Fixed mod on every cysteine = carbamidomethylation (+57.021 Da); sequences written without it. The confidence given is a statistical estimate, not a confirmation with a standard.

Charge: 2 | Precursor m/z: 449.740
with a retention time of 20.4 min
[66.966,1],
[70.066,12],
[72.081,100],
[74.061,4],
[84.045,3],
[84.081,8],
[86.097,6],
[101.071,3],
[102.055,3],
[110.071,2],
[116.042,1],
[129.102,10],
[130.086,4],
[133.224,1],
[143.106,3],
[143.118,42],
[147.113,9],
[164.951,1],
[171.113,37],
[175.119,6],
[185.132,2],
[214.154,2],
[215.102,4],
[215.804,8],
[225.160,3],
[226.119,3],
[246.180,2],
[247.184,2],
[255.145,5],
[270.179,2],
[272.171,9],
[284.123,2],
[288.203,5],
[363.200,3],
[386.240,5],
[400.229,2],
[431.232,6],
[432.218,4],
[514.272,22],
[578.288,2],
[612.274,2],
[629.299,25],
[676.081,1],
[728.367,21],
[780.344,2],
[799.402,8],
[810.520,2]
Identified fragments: [(70.066, "immonium P"), (72.081, "immonium V"), (84.045, "immonium Q-NH3"), (101.071, "immonium Q"), (143.118, "a2+"), (171.113, "b2+"), (175.119, "y1+"), (215.102, "internal VD"), (226.119, "internal QP"), (255.145, "y2-NH3+"), (270.179, "b3+"), (272.171, "y2+"), (400.229, "y3+"), (514.272, "y4+"), (612.274, "y5-NH3+"), (629.299, "y5+"), (728.367, "y6+"), (799.402, "y7+")]
Candidate sequences:
1) VAVDNQPR | very strong
Modifications: none
Elemental formula: C37H63N13O13
Share of listed intensity explained: 75%
Bond coverage: 7 of 7
Measured neutral mass: 897.465 Da
Order not fixed by the main ion series: none

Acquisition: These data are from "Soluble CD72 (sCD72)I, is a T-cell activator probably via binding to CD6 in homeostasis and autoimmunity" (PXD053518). Organism(s): Homo sapiens. Activated CD4+ T cells incubated with V5-tagged sCD72, BS3 cross-linked, lysed, anti-V5 magnetic bead immunoprecipitation, peptide elution, SDS-PAGE silver stain, in-gel trypsin digestion, LC-MS/MS on Q Exactive, Proteome Discoverer. Protein cleavage by trypsin. Run on Q Exactive HF, fragmented with HCD.